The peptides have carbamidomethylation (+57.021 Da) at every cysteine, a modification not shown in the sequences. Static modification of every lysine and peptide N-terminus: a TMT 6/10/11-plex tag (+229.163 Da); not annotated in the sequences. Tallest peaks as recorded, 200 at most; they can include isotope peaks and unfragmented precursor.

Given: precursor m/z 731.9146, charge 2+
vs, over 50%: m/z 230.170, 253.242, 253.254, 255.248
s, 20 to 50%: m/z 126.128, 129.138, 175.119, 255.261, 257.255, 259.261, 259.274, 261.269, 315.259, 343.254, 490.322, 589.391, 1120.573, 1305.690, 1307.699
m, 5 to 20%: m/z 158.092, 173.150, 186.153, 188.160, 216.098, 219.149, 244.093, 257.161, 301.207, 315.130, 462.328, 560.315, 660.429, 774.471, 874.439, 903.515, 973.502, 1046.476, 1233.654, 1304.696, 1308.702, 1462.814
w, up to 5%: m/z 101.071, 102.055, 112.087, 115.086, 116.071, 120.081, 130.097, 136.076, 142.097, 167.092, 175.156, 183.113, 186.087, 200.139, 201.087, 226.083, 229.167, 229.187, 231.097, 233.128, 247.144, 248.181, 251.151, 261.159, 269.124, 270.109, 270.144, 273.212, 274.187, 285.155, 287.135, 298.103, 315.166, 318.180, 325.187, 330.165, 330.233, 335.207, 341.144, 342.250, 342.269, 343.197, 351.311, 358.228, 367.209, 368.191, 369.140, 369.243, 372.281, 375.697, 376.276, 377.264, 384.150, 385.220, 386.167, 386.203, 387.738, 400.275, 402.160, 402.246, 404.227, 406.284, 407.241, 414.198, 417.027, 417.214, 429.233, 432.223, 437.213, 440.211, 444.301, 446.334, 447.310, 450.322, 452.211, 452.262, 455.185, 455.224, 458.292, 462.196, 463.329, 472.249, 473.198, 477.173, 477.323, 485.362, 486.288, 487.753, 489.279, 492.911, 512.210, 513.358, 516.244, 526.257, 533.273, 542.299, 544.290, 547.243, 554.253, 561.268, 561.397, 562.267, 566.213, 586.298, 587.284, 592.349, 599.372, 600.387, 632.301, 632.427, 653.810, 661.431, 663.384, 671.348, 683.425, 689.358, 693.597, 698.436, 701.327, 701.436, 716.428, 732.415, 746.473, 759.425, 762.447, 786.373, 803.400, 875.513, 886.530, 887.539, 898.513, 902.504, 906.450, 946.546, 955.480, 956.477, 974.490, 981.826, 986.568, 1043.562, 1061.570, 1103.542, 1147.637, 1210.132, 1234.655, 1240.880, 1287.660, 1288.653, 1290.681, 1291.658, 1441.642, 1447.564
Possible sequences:
- IFVANEASQVR - secure
Modifications: only the fixed ones; Calculated mass: 1461.8143 Da; Mass error: +0.3 ppm; Backbone bonds with an ion: 10 of 10; Measured neutral mass: 1461.815 Da; Residues the ladder does not order: none
Explained peaks:
mz,ion
101.071,Q immonium
102.055,E immonium
112.087,R-NH3 immonium
120.081,F immonium
126.128,reporter
129.138,reporter
158.092,y1-NH3+
175.119,y1+
230.170,intact tag
257.161,y2-NH3+
269.124,int(ASQ-H2O)
274.187,y2+
285.155,int(VAN)
287.135,int(ASQ)
315.130,int(ANE)
315.166,int(SQV)
315.259,a1+
318.180,int(FVA)
343.254,b1+
385.220,y3-NH3+
386.167,int(ANEA)
386.203,int(ASQV)
402.160,int(NEAS)
402.246,y3+
414.198,int(VANE)
432.223,int(FVAN)
462.328,a2+
463.329,a2+ 13C
472.249,y4-NH3+
489.279,y4+
490.322,b2+
542.299,y5-H2O+
560.315,y5+
561.397,a3+
589.391,b3+
660.429,b4+
661.431,b4+ 13C
671.348,y6-H2O+
689.358,y6+
746.473,a5+
774.471,b5+
786.373,y7-NH3+
803.400,y7+
874.439,y8+
875.513,a6+
903.515,b6+
973.502,y9+
1103.542,y10-NH3+
1120.573,y10+
1462.814,p+

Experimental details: Sample source (organism): Mytilus galloprovincialis. Sample details: material: oocytes; multiplexed conditions: seawater control, DMSO 1.5 M, ethylene glycol 1.5 M, each cryoprotectant with flash freezing or monitored slow freezing; fraction: 5. Proteolysis: trypsin. Analysis was carried out on LTQ Orbitrap Elite.